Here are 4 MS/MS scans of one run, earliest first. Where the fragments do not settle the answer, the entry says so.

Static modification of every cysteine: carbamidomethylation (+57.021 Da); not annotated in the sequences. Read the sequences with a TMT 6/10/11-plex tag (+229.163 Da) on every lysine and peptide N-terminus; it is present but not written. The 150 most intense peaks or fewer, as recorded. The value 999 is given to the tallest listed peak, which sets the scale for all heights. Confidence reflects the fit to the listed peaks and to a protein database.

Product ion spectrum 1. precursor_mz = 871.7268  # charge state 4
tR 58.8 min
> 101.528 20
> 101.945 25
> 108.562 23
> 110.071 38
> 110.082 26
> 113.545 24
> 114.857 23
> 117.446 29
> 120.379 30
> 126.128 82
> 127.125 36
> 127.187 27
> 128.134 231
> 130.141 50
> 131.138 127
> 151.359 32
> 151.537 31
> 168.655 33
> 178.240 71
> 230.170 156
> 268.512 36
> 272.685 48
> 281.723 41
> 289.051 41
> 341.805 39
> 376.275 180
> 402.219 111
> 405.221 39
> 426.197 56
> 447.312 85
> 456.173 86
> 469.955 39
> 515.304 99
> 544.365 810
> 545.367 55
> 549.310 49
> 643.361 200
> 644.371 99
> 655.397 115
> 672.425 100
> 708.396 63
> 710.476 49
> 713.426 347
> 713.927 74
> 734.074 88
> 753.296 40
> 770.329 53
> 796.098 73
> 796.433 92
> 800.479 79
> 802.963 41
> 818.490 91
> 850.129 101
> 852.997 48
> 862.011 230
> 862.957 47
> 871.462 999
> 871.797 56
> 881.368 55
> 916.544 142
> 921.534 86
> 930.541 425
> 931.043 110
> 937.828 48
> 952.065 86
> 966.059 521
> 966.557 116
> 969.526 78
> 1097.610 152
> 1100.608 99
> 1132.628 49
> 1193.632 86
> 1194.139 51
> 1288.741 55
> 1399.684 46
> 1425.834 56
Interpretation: no confident match

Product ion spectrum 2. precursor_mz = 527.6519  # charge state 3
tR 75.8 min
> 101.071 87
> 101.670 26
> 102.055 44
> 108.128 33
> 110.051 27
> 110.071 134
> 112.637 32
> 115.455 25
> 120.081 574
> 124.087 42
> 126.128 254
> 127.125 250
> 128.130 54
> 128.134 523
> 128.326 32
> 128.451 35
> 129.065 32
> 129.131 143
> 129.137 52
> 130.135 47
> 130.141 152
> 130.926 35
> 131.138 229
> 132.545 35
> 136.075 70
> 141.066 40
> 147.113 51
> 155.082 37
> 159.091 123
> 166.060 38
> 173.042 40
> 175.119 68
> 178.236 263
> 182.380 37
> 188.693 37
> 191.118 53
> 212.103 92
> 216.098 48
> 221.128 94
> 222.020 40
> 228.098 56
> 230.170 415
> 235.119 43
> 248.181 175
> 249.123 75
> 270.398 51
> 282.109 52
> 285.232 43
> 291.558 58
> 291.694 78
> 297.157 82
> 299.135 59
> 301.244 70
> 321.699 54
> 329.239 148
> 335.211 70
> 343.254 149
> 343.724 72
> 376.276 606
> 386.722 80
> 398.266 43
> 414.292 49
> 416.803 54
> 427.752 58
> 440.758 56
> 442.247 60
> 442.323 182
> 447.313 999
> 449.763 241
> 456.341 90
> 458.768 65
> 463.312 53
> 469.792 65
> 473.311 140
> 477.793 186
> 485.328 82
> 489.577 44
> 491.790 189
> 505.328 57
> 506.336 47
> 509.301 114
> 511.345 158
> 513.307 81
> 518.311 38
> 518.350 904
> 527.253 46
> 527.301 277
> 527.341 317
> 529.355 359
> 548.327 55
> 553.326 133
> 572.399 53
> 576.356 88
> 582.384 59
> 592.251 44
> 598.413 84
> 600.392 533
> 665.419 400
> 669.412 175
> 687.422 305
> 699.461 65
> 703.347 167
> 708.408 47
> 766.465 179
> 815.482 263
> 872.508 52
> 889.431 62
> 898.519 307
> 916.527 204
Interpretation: VISASQTFAAK, firm, 99%
Modifications: only the fixed ones
Monoisotopic mass: 1579.9339 Da
Precursor mass error: -0.0 ppm
Intensity explained: 60%
Marked peaks:
  101.071 Imm-Q
  120.081 Imm-F
  126.128 tag reporter
  127.125 tag reporter
  128.130 tag reporter
  128.134 tag reporter
  129.131 tag reporter
  129.137 tag reporter
  130.135 tag reporter
  130.141 tag reporter
  131.138 tag reporter
  216.098 internal SQ
  221.128 internal TF-28
  230.170 intact tag
  249.123 internal TF
  301.244 a1
  329.239 b1
  376.276 y1
  442.323 b2
  447.313 y2
  511.345 b3-18
  518.350 y3
  529.355 b3
  572.399 a4
  582.384 b4-18
  600.392 b4
  665.419 y4
  669.412 b5-18
  687.422 b5
  766.465 y5
  815.482 b6
  898.519 b7-18
  916.527 b7

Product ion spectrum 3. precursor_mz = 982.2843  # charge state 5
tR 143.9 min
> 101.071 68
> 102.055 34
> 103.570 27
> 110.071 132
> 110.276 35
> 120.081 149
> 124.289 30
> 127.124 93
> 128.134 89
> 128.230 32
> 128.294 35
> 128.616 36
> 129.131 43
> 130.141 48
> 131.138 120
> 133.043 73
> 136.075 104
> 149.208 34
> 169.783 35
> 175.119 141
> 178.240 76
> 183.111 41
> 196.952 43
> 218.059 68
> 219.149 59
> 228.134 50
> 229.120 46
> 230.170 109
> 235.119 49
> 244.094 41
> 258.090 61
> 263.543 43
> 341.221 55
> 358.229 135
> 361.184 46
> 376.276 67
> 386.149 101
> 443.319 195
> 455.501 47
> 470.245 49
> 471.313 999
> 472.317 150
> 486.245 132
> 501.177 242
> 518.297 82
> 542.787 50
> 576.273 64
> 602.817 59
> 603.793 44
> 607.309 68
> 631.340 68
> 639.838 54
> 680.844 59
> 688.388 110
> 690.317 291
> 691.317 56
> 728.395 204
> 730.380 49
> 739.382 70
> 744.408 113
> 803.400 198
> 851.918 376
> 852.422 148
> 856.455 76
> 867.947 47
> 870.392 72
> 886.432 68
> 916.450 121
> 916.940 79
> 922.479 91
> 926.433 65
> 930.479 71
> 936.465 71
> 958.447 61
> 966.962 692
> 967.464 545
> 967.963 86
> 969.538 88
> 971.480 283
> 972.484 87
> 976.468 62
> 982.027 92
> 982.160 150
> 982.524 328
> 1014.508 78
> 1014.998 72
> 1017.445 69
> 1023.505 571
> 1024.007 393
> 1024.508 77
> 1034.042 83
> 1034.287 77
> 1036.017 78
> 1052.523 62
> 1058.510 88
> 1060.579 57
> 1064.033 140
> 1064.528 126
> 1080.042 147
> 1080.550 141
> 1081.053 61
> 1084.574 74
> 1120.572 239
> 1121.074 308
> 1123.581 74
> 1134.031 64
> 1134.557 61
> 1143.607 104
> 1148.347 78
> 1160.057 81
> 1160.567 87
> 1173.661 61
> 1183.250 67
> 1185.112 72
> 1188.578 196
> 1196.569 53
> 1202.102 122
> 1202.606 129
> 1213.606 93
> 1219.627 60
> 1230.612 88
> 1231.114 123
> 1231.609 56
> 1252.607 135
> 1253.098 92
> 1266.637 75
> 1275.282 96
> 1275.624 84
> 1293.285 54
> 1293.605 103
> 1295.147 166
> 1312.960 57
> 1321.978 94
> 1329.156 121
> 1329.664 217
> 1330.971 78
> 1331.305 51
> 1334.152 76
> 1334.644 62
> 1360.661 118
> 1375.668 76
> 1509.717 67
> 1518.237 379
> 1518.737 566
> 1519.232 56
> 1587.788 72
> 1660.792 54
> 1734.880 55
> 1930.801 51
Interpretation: none found

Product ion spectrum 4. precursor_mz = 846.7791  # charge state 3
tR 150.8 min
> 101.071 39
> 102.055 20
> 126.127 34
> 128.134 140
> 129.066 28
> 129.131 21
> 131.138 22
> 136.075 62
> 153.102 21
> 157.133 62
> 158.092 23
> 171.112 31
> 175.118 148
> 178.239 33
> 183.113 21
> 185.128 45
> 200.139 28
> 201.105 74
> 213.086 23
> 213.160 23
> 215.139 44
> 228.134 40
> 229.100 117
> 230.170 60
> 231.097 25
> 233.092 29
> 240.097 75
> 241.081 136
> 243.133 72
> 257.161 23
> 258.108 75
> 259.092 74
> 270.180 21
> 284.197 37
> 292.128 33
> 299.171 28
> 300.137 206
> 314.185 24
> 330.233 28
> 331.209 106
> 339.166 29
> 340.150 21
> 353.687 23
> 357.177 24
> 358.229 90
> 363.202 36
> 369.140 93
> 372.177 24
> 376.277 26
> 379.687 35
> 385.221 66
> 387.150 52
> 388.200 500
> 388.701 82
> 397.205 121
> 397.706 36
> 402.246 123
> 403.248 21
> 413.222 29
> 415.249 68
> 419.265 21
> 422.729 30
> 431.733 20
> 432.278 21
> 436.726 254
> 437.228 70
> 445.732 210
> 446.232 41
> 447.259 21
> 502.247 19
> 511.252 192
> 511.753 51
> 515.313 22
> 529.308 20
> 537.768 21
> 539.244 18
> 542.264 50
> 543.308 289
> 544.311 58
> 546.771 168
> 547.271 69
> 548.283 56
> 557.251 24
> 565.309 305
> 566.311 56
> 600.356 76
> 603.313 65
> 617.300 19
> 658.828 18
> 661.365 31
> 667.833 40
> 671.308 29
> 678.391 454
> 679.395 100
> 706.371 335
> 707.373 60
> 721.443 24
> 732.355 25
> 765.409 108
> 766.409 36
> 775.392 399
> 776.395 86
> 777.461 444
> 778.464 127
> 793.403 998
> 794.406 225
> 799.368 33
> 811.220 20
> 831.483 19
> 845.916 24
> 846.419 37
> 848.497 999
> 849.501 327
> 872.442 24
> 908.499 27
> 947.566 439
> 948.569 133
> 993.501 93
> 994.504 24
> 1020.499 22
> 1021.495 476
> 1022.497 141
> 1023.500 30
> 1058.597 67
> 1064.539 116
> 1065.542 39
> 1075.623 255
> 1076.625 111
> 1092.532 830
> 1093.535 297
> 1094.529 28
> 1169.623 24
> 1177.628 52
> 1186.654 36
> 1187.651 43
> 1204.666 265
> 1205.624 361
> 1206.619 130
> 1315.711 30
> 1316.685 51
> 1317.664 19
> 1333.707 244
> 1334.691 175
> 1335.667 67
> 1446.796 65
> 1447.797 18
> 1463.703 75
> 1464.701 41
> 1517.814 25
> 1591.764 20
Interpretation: QGQYSPMAIEEQVAVIYAGVR, firm, 99%
Modifications: only the fixed ones
Monoisotopic mass: 2537.3151 Da
Precursor mass error: +0.1 ppm
Intensity explained: 81%
Marked peaks:
  101.071 Imm-Q
  102.055 Imm-E
  126.127 tag reporter
  128.134 tag reporter
  129.066 internal AG
  129.131 tag reporter
  131.138 tag reporter
  136.075 Imm-Y
  157.133 internal AI-28
  158.092 y1-17
  171.112 internal VA
  175.118 y1
  185.128 internal AI
  200.139 internal QV-28
  201.105 internal PM-28
  213.160 internal VI
  215.139 internal IE-28
  228.134 internal QV
  229.100 internal PM
  230.170 intact tag
  231.097 internal EE-28
  240.097 internal EQ-18
  241.081 internal EE-18
  243.133 internal IE
  257.161 y2-17
  258.108 internal EQ
  259.092 internal EE
  270.180 internal VAV
  284.197 internal AVI
  292.128 internal QY
  299.171 internal QVA
  300.137 internal PMA
  314.185 y3-17
  330.233 a1
  331.209 y3
  339.166 internal EQV-18
  357.177 internal EQV
  358.229 b1
  369.140 internal EEQ-18
  372.177 internal IEE
  385.221 y4-17
  387.150 internal EEQ
  402.246 y4
  403.248 y4+i
  413.222 internal PMAI
  415.249 b2
  447.259 internal AVIY
  515.313 a3
  542.264 internal PMAIE
  543.308 b3
  544.311 b3+i
  548.283 y5-17
  565.309 y5
  566.311 y5+i
  661.365 y6-17
  671.308 internal PMAIEE
  678.391 y6
  679.395 y6+i
  706.371 b4
  707.373 b4+i
  765.409 a5
  766.409 a5+i
  775.392 b5-18
  776.395 b5-18+i
  777.461 y7
  778.464 y7+i
  793.403 b5
  794.406 b5+i
  848.497 y8
  849.501 y8+i
  872.442 b6-18
  947.566 y9
  948.569 y9+i
  993.501 a7
  994.504 a7+i
  1021.495 b7
  1022.497 b7+i
  1023.500 b7+2i
  1058.597 y10-17
  1064.539 a8
  1065.542 a8+i
  1075.623 y10
  1076.625 y10+i
  1092.532 b8
  1093.535 b8+i
  1094.529 b8+2i
  1177.628 a9
  1186.654 y11-18
  1187.651 y11-17
  1204.666 y11
  1205.624 b9
  1206.619 b9+i
  1316.685 y12-17
  1333.707 y12
  1446.796 y13
  1447.797 y13+i
  1463.703 b11
  1464.701 b11+i
  1591.764 b12

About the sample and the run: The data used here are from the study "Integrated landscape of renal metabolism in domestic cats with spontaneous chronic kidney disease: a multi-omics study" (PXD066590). Sampled organism(s): Felis catus. Tissue bead-beaten in RIPA, spiked with beta-lactoglobulin, reduced, alkylated, acetone precipitated, trypsin/Lys-C digested, TMT 6-plex labelled, pooled, RP and SCX cleaned; nanoLC-MS/MS on Orbitrap Fusion Lumos, three injections per TMT set. Experimental condition: material: kidney medulla. The protease here was trypsin. The spectra were recorded on Orbitrap Fusion Lumos.